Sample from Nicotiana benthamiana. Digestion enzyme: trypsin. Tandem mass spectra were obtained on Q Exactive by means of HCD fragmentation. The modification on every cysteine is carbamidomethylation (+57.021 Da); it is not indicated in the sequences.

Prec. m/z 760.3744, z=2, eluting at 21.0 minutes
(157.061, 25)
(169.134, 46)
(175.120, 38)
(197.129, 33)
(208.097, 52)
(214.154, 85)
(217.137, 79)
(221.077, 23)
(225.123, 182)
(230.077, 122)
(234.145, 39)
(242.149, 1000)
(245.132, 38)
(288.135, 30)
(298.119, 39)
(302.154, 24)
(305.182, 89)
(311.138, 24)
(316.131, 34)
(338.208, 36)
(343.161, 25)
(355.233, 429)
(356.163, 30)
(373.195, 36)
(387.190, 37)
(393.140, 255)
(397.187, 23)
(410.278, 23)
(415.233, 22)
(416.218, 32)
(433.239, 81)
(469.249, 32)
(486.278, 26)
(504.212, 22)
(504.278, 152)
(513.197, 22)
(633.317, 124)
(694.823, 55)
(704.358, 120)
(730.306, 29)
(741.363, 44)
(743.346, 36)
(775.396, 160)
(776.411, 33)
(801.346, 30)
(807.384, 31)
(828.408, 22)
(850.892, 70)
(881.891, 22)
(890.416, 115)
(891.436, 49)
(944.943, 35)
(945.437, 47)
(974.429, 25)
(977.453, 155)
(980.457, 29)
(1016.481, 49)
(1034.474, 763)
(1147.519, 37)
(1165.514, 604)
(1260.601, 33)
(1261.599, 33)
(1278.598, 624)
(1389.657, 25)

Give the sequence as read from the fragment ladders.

The neutral mass calculated from the precursor m/z 760.3744 and charge 2+ is 1518.734 Da.

y series, read from the C-terminus, starting from water plus a proton (19.018):
y2 234.145: +215.127 = maybe K + S; order not shown
y3 305.182: +71.037 = A
y4 433.239: +128.057 = Q
y5 504.278: +71.039 = A
y6 633.317: +129.039 = E
y7 704.358: +71.041 = A
y8 775.396: +71.038 = A
y9 890.416: +115.020 = D
y10 977.453: +87.037 = S
y11 1034.474: +57.021 = G
y12 1165.514: +131.040 = M
y13 1278.598: +113.084 = L/I
From the last y ion to the whole peptide (MH+): 241.14 = maybe L/I + Q; order not shown

b ions read from the N-terminal end; the starting point is a proton (1.007):
b2 242.149: +241.142 = maybe L/I + Q; order not shown
b3 355.233: +113.084 = L/I
b4 486.278: +131.045 = M
b(n) 1016.481: +530.203 = an open gap

That gives [241.142]LMGSDAAEAQA[215.127]; these steps do not settle the rest. I and L are not distinguished.

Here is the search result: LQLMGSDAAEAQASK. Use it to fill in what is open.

The gap of 241.142 is LQ, calculated 241.143.
The gap of 215.127 is SK, calculated 215.127.
Total: 1518.735 Da calculated, 1518.734 Da from the precursor.

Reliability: very high
Ion assignments: 214.15 is a2 | 217.14 is int(LM-28) | 225.12 is b2-17 | 234.15 is y2 | 242.15 is b2 | 245.13 is int(LM) | 302.15 is int(LMG) | 305.18 is y3 | 338.21 is b3-17 | 343.16 is int(AAEA) | 355.23 is b3 | 415.23 is y4-18 | 416.22 is y4-17 | 433.24 is y4 | 469.25 is b4-17 | 486.28 is b4 | 504.28 is y5 | 633.32 is y6 | 694.82 is y14-18^2+ | 704.36 is y7 | 775.40 is y8 | 890.42 is y9 | 977.45 is y10 | 1016.48 is b10 | 1034.47 is y11 | 1165.51 is y12 | 1260.60 is y13-18 | 1261.60 is y13-18 iso1 | 1278.60 is y13